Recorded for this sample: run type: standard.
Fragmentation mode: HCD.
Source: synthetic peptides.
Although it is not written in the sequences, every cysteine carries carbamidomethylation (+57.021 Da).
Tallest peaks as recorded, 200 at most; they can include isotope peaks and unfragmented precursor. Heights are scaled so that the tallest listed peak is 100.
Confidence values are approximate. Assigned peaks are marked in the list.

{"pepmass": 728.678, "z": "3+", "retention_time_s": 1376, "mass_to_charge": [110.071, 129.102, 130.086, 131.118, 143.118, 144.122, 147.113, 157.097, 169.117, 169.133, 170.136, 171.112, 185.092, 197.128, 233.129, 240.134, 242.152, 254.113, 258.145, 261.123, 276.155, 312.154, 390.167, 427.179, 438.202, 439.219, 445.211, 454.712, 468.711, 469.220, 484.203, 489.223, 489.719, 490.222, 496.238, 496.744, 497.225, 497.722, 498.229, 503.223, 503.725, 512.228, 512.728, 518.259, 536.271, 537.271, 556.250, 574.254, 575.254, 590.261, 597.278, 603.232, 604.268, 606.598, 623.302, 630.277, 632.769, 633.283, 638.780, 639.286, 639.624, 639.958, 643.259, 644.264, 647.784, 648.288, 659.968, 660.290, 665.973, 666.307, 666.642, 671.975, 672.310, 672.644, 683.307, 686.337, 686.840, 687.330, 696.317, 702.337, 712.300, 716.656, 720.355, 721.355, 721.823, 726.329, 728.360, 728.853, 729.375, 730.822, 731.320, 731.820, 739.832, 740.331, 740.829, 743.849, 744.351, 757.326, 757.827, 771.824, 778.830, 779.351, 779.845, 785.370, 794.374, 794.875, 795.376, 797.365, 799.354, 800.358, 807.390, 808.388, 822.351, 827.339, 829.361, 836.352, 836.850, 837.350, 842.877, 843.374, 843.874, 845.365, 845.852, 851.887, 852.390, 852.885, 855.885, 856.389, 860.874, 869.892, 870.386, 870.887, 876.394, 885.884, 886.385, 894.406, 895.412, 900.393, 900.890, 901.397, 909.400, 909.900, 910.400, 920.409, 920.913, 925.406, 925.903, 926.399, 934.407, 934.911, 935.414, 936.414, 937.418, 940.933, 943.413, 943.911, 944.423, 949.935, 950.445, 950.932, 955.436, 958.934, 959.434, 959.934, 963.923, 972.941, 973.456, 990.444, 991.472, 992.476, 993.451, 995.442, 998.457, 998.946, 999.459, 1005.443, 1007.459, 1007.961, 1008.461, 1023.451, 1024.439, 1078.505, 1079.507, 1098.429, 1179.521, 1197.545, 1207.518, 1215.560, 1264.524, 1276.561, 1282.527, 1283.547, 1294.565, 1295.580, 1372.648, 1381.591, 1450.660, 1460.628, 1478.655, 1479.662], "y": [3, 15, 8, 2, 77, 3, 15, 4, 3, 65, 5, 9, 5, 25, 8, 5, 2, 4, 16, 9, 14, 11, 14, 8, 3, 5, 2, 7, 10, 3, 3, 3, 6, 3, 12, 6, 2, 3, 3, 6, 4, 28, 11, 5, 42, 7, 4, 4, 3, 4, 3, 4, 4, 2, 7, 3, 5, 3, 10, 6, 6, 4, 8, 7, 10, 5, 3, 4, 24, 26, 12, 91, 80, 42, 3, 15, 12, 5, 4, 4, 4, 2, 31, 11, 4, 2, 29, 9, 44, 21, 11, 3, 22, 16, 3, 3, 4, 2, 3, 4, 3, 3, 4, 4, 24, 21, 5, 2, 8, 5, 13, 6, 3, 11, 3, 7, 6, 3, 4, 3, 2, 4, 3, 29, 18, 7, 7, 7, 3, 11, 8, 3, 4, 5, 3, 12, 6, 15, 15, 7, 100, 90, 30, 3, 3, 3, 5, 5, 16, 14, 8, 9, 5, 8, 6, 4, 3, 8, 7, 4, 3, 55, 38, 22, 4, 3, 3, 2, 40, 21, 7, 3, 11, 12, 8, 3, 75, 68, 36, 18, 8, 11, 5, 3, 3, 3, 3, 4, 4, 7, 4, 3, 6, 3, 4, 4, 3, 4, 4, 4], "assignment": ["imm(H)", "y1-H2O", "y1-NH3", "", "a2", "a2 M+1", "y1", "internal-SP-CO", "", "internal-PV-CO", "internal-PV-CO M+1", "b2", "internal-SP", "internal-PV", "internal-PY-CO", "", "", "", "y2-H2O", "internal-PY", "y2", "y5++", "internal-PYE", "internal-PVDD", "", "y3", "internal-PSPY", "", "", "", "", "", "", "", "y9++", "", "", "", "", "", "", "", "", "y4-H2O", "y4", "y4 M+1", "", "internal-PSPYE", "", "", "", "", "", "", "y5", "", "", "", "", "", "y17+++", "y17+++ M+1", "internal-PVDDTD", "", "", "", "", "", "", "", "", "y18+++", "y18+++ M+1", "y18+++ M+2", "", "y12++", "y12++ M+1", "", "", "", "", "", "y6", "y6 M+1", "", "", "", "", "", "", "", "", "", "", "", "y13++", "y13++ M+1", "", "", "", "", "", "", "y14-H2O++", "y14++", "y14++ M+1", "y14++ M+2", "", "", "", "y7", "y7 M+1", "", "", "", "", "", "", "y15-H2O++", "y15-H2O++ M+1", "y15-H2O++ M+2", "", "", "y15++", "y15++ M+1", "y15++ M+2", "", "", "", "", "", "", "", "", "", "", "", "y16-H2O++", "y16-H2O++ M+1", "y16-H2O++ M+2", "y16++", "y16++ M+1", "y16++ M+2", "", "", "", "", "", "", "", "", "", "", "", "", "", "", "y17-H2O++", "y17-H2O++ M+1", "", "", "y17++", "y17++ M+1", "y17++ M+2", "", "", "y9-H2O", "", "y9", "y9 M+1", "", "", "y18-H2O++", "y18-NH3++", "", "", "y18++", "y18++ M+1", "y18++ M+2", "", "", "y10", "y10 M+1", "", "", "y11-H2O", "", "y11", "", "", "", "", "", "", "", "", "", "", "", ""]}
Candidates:
1. GIPVDDTDRHSPSSPSPYEK	0.99
Mods: none
Molecular formula: C93H142N26O35
Intensity explained: 65%
Cleavages seen: 17 of 19
Observed mass: 2183.012 Da